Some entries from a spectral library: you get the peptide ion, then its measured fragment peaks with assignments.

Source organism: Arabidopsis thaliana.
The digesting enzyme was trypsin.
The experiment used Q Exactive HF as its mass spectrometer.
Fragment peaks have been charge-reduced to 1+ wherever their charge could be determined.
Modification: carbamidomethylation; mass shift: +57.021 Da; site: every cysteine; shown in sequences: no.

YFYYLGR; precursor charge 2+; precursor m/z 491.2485
104.0532 22
110.0715 9
113.0711 15
120.0809 73 F immonium
129.0661 15
129.1022 25
130.0862 17
131.0810 15
136.0757 100 Y immonium
147.1127 30
159.0762 17
159.0916 24
161.0743 8
170.0600 30
175.1188 15 y1
183.1121 7
183.1492 7
187.0872 20
189.0690 5
201.1235 19
211.1442 8
223.1075 15
229.1180 6
233.1651 13
244.1653 5
251.1017 6
283.1438 68 a2
288.1352 17
311.1382 17 b2
316.1644 6
333.1919 30
345.2220 11 y3
377.7101 22
378.1653 22
401.2850 11
412.2208 8
434.2383 8
451.7242 5
482.2440 9 precursor-H2O++
508.2885 29 y4
515.3693 8
545.2679 3
548.2531 5
563.2834 29
587.3871 19
614.4410 5
657.3555 6
671.3515 91 y5
676.3651 40
709.4677 9
711.3212 6
714.3325 5
754.4125 14
757.3478 4
778.3403 13
783.3644 4
813.4197 34
818.4186 25 y6
823.4339 26
824.4249 6
960.4894 33
1123.5498 10
1210.5872 51
1398.6392 27
Confidence: probable, 90%

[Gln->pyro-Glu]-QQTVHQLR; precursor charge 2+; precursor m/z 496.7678
70.0657 6
72.0815 9 V immonium
74.0607 3 T immonium
84.0450 2 a1
84.0813 2
86.0969 12 L/I immonium
110.0717 14 H immonium
129.0658 4
129.1024 5
136.0757 2
141.1025 3
147.1127 2
169.0972 2
173.1284 7 internal TV-CO
175.1189 12 y1
180.1016 2
185.1648 8
199.1076 2
201.1239 2 internal TV
212.1033 4 a2
213.1601 2
227.1027 2
230.1130 3 internal QT
240.0975 11 b2
244.0925 2
266.1221 2 internal HQ
288.2029 10 y2
313.1506 2 a3
323.1344 9 b3-H2O
341.1451 20 b3
394.2087 5
412.2185 2 a4
416.2612 23 y3
422.2025 3 b4-H2O
432.7384 2 y7-NH3++
440.2123 2 b4
487.7642 6 precursor-H2O++
536.2977 2 y4-NH3
549.2750 3 a5
553.3204 77 y4
577.2759 7 b5
594.3010 1
606.3058 3
638.3560 2
652.3898 16 y5
705.3293 3 b6
753.4360 16 y6
779.3507 8
818.4127 2 b7
975.5042 13
992.5269 100 precursor
1094.5941 6
Confidence: secure, 99%